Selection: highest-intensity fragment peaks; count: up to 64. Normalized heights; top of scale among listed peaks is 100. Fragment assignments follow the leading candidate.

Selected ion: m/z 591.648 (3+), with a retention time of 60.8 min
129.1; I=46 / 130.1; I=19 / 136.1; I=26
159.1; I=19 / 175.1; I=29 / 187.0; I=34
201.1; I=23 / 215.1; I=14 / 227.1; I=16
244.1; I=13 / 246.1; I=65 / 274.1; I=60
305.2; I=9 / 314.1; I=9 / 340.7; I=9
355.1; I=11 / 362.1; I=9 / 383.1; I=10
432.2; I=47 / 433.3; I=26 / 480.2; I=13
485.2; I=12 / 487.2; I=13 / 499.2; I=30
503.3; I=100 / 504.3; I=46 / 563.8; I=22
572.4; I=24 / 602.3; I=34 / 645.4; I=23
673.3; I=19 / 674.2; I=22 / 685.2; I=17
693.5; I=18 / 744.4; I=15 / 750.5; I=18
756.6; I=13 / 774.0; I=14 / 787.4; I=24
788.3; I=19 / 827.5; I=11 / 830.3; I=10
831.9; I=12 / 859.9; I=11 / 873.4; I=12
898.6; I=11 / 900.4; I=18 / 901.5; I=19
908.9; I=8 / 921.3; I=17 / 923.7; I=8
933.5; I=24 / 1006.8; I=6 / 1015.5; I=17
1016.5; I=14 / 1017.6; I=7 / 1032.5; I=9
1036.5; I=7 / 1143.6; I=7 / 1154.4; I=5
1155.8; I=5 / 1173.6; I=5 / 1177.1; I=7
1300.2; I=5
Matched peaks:
159.1: immonium W
175.1: y1
246.1: a2
274.1: b2
432.2: y4
503.3: y5
572.4: y11^2
602.3: y6
673.3: y7
750.5: y14^2
787.4: y8
873.4: b7
900.4: y9
1015.5: y10
1143.6: y11
Assignment: SWINEKDINAVAGSLR (confident, 99%)
Calculated mass: 1771.9217 Da; Intensity explained: 40%; Cleavages seen: 10 of 15; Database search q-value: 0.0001; Residues the ladder does not order: S1-W2, I3-E5, G13-L15

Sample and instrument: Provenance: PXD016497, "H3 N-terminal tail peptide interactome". The sample was sourced from Xenopus laevis. Proteolytic enzyme: trypsin. Acquisition details: instrument Orbitrap Fusion, fragmentation HCD. Fragment masses are of low resolution, good to about 0.5 m/z.